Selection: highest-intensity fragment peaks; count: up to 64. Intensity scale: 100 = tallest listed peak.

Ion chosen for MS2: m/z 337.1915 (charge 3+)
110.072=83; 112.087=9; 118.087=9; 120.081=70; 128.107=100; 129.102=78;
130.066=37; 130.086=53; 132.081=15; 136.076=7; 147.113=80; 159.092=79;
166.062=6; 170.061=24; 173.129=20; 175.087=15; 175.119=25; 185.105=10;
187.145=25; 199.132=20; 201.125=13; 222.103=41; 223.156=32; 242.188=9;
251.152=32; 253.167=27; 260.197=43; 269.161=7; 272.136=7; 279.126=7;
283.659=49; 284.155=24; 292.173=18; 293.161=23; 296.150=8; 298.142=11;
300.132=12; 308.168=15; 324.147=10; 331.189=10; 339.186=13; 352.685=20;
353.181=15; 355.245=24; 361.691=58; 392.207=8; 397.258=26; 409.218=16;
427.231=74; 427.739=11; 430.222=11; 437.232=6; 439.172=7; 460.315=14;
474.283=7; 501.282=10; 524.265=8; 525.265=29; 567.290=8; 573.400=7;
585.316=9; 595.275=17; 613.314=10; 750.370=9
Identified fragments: 147.113 -> y1 +K; 260.197 -> y2 +L; 397.258 -> y3 +H; 199.132 -> y3++; 292.173 -> y4++ +W; 427.739 -> y6++ +RD; 427.231 -> b3 +[Acetyl]-IRD; 613.314 -> b4 +W; 750.370 -> b5 +H; 129.102 -> y1-H2O; 130.086 -> y1-NH3; 242.188 -> y2-H2O; 283.659 -> y4-NH3++; 409.218 -> b3-H2O; 128.107 -> a1; 585.316 -> a4; 331.189 -> parent-H2O+++; 223.156 -> HL-CO internal; 251.152 -> HL internal; 272.136 -> RD internal; 296.150 -> WH-CO internal; 324.147 -> WH internal; 437.232 -> WHL internal; 439.172 -> DWH internal; 595.275 -> RDWH internal; 110.072 -> imm H; 112.087 -> imm R-NH3; 159.092 -> imm W
Match: [Acetyl]-IRDWHLK - moderate, 80%
Measured neutral mass: 1008.553 Da

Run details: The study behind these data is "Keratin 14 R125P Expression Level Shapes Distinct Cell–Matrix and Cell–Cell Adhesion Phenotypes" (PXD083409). The sample originates from Homo sapiens. Experimental condition: material: integrin adhesion complexes from keratinocytes; time: 72 h culture; extract: DTBP-crosslinked integrin adhesion complex isolation, in-gel trypsin digestion. Proteins were subjected to digestion with trypsin. Spectra from Q Exactive HF.